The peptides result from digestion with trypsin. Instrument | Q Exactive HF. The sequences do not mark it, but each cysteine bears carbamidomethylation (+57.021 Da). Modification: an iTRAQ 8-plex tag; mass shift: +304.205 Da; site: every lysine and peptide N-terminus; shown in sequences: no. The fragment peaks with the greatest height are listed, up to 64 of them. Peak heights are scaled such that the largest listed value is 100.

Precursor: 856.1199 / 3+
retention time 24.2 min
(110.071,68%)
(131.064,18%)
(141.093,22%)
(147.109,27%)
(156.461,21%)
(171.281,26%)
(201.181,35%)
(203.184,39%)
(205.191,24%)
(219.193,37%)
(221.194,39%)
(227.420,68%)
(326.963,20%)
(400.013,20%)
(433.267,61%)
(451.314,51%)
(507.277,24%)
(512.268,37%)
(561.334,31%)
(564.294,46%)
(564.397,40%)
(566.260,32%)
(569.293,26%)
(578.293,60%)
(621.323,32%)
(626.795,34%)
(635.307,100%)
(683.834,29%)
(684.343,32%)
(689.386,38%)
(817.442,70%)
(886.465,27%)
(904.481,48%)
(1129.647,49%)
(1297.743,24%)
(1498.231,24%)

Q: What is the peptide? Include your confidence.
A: QQQQSHNNPAPGPEGQLK - 0.99

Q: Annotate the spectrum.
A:
451.314 → y1
564.397 → y2
1129.647 → y8
1297.743 → y10
433.267 → b1
561.334 → b2
689.386 → b3
817.442 → b4
904.481 → b5
578.293 → b7^2
635.307 → b8^2
683.834 → b9^2
886.465 → b5-H2O
512.268 → b6-H2O^2
569.293 → b7-H2O^2
626.795 → b8-NH3^2
110.071 → H immonium

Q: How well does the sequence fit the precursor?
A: With a calculated m/z of 856.1242, the error comes to -5.1 ppm.

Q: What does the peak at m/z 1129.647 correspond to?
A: The signal at m/z 1129.647 corresponds to y8, namely the last 8 residues (PGPEGQLK), charge 1+.